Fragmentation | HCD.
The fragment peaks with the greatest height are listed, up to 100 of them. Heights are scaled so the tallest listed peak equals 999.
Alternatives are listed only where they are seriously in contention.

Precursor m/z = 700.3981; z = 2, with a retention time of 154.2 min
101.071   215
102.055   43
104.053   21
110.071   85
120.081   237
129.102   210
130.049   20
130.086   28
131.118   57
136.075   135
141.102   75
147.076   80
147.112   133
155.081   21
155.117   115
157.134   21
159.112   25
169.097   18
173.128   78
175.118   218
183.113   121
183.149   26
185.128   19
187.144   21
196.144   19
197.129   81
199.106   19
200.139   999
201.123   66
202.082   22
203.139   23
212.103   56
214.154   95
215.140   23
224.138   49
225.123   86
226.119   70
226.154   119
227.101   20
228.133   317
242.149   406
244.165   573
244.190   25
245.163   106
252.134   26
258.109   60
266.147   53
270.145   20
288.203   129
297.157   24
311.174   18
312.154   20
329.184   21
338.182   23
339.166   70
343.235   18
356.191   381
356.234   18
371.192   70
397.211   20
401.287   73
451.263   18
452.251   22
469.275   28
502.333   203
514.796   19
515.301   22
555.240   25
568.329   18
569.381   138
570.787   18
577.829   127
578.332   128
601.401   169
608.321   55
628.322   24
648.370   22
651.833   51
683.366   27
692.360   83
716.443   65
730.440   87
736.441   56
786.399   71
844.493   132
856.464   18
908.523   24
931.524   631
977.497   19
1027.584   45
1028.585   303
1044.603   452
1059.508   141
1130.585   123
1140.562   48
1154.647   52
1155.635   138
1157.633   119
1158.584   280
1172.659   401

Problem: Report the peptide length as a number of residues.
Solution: 12 amino acid residues.

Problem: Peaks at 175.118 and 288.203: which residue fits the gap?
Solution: Delta = 113.085; match: leucine or isoleucine (L/I) (residue mass 113.084).

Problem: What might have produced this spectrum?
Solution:
  NIQLSNEVTLLR 99%

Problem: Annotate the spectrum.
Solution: 101.071 is Q immonium; 102.055 is E immonium; 173.128 is int LS-28; 175.118 is y1; 183.113 is int LS-18; 187.144 is int TL-28; 197.129 is int TL-18; 200.139 is a2; 201.123 is int LS; 202.082 is int SN; 214.154 is int IQ-28; 215.140 is int TL; 228.133 is b2; 242.149 is int IQ; 288.203 is y2; 338.182 is b3-18; 339.166 is b3-17; 356.191 is b3; 401.287 is y3; 451.263 is b4-18; 452.251 is b4-17; 469.275 is b4; 502.333 is y4; 577.829 is y10-18^2; 578.332 is y10-18^2 M+1; 601.401 is y5; 730.440 is y6; 844.493 is y7; 931.524 is y8; 1027.584 is y9-17; 1044.603 is y9; 1154.647 is y10-18; 1155.635 is y10-17; 1172.659 is y10

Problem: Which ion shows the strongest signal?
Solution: The signal at m/z 200.139 is annotated a2: the first 2 residues (NI), charge 1+, minus CO.

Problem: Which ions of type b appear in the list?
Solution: b2, b3 and b4.